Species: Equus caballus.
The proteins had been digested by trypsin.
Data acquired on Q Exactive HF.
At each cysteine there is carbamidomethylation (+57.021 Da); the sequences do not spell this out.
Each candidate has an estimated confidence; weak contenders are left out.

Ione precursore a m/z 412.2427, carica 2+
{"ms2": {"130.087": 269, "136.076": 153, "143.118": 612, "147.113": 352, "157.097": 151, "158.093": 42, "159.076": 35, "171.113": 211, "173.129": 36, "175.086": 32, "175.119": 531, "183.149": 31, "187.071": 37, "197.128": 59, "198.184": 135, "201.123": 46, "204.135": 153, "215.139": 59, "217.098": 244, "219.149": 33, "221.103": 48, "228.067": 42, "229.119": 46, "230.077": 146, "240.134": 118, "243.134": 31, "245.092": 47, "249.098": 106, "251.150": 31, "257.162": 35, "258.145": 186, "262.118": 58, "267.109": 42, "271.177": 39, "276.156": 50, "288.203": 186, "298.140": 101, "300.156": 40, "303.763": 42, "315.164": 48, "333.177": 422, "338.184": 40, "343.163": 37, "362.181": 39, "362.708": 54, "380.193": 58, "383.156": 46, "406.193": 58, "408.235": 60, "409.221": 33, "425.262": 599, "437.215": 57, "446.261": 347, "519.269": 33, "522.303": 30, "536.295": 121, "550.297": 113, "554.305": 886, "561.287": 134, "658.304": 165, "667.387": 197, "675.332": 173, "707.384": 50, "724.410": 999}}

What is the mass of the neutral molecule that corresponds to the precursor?
822.471 Da, from (m/z − 1.00728) × 2.

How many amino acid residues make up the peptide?
The peptide has 7 residues.

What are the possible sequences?
VGIEHLR
ID confidence: high, 99%
Lower-ranked matches: none close

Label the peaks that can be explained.
143.118 is GI-CO internal | 157.097 is b2 | 158.093 is y1-NH3 | 171.113 is GI internal | 175.119 is y1 | 215.139 is IE-CO internal | 243.134 is IE internal | 249.098 is EH-H2O internal | 251.150 is HL internal | 267.109 is EH internal | 271.177 is y2-NH3 | 288.203 is y2 | 300.156 is GIE internal | 362.181 is IEH-H2O internal | 362.708 is y6++ | 380.193 is IEH internal | 408.235 is y3-NH3 | 425.262 is y3 | 437.215 is GIEH internal | 536.295 is y4-H2O | 554.305 is y4 | 667.387 is y5 | 707.384 is y6-NH3 | 724.410 is y6
Likely interfering peptide: FNDLGEK [z=2] - 147.113 is y1 | 262.118 is b2 | 276.156 is y2 | 333.177 is y3 | 446.261 is y4 | 561.287 is y5 | 675.332 is y6